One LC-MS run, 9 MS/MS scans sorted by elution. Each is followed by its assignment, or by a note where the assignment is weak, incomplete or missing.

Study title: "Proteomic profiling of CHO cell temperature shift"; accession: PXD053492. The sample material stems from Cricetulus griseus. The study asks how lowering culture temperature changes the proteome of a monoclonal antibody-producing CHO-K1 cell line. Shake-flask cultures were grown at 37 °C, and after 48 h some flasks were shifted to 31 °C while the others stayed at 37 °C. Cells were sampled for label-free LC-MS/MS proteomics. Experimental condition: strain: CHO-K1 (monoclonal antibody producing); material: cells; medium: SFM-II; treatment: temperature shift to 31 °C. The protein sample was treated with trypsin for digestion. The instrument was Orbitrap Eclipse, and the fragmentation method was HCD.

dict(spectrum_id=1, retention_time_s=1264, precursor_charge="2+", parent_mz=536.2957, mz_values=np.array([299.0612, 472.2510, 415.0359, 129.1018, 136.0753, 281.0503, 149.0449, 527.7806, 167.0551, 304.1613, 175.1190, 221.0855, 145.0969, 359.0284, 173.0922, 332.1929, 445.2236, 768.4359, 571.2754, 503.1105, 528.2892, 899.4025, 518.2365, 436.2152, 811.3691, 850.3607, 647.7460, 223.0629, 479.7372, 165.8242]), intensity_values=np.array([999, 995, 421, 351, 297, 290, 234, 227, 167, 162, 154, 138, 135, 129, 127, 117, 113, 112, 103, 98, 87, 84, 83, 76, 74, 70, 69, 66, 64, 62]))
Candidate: unknown

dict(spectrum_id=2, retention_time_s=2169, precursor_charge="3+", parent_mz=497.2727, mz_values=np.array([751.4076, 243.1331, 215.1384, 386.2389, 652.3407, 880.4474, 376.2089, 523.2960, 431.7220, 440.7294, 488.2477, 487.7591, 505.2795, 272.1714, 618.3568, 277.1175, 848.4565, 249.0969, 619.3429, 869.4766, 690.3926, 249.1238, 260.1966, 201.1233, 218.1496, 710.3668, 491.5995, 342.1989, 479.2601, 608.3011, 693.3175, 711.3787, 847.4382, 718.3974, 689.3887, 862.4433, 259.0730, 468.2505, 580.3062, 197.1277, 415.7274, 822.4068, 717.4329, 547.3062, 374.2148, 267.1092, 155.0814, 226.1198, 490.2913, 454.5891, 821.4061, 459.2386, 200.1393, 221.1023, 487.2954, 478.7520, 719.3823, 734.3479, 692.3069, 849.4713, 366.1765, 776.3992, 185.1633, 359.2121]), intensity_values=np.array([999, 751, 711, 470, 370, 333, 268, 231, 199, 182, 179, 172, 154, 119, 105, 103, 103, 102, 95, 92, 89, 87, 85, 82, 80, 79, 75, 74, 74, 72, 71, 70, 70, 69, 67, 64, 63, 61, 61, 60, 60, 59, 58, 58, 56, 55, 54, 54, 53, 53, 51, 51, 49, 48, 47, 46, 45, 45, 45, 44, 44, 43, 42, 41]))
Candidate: unassigned

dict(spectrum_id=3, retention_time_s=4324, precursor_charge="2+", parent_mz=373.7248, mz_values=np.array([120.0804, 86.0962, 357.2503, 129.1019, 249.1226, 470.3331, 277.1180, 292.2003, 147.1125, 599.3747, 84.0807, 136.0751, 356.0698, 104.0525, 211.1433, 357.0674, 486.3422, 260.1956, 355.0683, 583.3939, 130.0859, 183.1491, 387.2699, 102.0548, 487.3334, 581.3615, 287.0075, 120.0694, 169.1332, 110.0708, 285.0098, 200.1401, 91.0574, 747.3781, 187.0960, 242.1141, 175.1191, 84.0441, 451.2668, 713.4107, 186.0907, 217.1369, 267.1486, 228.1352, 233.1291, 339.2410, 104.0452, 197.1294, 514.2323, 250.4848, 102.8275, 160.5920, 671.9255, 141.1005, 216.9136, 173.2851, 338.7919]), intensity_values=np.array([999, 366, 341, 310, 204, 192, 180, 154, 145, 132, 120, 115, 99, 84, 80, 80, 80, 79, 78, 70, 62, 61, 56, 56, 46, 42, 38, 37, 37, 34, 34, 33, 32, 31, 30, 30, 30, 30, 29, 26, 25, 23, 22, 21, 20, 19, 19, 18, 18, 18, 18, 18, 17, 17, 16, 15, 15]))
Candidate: no peptide assigned

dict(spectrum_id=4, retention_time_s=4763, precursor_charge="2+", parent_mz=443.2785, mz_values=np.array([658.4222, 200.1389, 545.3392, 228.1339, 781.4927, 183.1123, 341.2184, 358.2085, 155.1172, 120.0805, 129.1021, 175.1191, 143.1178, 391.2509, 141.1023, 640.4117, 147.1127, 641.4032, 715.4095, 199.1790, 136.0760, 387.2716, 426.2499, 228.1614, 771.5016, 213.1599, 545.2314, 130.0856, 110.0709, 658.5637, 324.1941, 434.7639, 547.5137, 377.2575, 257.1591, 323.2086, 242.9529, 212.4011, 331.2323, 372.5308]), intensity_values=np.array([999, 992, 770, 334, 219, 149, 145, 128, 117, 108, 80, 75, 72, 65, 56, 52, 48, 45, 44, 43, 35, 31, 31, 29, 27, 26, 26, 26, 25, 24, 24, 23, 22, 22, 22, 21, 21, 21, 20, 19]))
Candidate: NLLTGLVR
Confidence: favoured
What each peak is: 175.1191 = y1, 387.2716 = y3, 545.3392 = y5, 658.4222 = y6, 771.5016 = y7, 228.1339 = b2, 341.2184 = b3, 257.1591 = y2-17, 640.4117 = y6-18, 641.4032 = y6-17, 377.2575 = y7-18^2, 323.2086 = b3-18, 324.1941 = b3-17, 200.1389 = a2, 434.7639 = p-17^2, 213.1599 = int. LV

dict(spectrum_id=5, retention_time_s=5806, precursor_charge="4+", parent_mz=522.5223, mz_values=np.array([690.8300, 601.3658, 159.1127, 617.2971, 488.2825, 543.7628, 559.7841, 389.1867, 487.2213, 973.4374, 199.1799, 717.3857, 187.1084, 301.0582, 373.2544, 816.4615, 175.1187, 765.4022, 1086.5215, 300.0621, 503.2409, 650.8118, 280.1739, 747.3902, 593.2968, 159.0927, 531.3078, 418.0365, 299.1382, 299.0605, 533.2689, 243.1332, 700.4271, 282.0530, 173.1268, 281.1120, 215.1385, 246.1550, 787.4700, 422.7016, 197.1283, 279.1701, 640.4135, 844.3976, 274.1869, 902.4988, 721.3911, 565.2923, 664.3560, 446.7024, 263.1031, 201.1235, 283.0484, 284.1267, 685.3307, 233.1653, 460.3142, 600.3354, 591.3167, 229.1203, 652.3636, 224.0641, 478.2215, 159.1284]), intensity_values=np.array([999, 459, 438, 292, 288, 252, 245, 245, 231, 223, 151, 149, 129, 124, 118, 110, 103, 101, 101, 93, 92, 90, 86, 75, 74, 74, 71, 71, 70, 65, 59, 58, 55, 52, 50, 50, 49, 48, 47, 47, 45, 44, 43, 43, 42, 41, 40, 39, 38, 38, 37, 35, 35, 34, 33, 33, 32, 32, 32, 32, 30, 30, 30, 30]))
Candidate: unknown

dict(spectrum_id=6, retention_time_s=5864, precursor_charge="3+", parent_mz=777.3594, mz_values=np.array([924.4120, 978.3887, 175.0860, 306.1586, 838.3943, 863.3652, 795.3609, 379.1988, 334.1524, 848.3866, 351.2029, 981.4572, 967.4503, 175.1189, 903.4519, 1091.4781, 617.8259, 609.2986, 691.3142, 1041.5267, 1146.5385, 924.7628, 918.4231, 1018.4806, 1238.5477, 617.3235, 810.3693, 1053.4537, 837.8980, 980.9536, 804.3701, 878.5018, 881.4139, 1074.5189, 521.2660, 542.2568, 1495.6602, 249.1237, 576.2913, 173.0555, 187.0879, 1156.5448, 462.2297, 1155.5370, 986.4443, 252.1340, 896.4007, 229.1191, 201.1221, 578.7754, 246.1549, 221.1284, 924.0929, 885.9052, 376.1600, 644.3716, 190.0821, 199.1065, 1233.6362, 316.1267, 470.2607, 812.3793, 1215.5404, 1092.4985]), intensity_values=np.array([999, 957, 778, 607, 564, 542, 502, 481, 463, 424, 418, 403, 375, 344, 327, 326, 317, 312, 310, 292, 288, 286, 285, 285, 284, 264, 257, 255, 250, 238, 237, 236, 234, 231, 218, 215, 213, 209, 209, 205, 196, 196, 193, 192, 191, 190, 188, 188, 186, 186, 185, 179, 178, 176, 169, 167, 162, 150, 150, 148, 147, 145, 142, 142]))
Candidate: unassigned
Several fragments fit a peptide of similar m/z: AFVHWYVGEGMEEGEFSEAR [z=3] - 175.1189 = y1, 246.1549 = y2, 462.2297 = y4, 609.2986 = y5, 795.3609 = y7, 903.4519 = b7, 924.4120 = y8, 1053.4537 = y9, 1146.5385 = b10

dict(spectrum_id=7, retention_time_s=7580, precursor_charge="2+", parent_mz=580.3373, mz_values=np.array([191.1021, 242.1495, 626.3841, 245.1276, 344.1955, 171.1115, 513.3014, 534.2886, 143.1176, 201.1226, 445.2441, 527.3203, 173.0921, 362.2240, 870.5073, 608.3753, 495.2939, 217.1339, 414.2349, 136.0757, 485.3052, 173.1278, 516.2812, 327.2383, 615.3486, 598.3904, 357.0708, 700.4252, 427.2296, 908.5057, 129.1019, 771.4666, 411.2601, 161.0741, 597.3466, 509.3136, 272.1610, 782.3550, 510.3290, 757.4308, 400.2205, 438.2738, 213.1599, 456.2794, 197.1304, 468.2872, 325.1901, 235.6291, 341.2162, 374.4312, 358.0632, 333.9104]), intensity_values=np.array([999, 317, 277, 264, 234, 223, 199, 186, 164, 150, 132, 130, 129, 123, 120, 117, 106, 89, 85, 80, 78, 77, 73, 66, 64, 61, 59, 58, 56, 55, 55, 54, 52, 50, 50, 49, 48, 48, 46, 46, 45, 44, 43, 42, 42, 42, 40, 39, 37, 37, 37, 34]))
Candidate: KSPTLVKAC(+57.02)R
Confidence: outside chance
What each peak is: 534.2886 = y4, 516.2812 = y9^2, 414.2349 = b4, 527.3203 = b5, 626.3841 = b6, 509.3136 = b5-18, 608.3753 = b6-18, 598.3904 = a6

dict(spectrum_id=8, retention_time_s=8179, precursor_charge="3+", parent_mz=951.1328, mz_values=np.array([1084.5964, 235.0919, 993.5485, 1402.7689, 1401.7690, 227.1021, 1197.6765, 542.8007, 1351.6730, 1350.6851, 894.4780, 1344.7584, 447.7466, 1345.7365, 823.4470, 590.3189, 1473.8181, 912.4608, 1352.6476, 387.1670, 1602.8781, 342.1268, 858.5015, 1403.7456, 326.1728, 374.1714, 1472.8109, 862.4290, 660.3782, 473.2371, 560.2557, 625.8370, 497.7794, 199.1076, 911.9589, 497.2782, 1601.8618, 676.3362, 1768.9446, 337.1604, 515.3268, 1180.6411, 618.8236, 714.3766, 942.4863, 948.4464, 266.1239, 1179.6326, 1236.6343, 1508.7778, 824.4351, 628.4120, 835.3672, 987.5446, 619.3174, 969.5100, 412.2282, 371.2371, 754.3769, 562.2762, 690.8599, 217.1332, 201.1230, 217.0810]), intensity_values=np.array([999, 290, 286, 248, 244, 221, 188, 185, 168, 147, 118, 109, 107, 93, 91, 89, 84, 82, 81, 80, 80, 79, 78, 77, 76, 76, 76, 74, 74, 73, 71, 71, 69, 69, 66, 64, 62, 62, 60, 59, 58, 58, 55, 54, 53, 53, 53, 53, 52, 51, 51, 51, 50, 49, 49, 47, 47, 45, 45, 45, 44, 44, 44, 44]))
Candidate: unassigned
Several fragments fit a peptide of similar m/z: GHAAPILYAVWAEAGFLPETELLNLR [z=3] - 266.1239 = b3, 337.1604 = b4, 515.3268 = y4, 628.4120 = y5, 660.3782 = b7, 823.4470 = b8, 858.5015 = y7, 894.4780 = b9, 987.5446 = y8, 993.5485 = b10, 1084.5964 = y9, 1179.6326 = b11, 1197.6765 = y10, 1344.7584 = y11, 1401.7690 = y12, 1472.8109 = y13, 1601.8618 = y14

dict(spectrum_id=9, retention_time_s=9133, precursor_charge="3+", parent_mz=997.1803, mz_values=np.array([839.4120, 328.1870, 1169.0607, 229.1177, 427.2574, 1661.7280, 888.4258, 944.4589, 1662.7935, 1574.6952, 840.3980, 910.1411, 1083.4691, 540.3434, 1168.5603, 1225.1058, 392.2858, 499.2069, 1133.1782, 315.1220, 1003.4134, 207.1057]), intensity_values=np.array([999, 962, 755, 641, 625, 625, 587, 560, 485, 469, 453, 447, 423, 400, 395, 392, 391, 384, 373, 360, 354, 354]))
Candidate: unidentified